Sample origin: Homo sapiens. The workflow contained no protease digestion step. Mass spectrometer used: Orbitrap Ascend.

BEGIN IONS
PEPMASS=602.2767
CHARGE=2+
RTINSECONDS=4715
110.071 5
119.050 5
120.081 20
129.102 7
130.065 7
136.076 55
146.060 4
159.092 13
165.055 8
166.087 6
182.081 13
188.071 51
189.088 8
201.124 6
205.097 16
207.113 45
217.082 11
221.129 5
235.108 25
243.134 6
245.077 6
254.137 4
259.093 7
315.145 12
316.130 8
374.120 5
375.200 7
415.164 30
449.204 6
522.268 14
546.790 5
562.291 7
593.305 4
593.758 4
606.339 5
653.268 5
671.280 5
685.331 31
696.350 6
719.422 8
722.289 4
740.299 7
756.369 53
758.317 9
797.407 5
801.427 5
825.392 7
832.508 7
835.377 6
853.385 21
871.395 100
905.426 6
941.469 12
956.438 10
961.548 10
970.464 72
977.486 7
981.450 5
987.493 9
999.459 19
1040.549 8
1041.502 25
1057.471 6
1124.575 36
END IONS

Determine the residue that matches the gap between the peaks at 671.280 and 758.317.
The step is 87.037; serine (S) has residue mass 87.032 and matches it.

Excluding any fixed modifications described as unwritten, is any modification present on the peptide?
No modifications to list.

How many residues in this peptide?
9 residues.

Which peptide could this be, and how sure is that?
EEFHQSLQW 99%

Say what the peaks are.
871.395 (b7), 853.385 (b7-H2O), 120.081 (imm(F)), 999.459 (b8), 205.097 (y1), 159.092 (imm(W)), 315.145 (y2-H2O), 758.317 (b6), 316.130 (y2-NH3), 740.299 (b6-H2O), 259.093 (b2), 1057.471 (y8-NH3), 981.450 (b8-H2O), 110.071 (imm(H)), 671.280 (b5), 653.268 (b5-H2O), 593.758 (parent-NH3^2)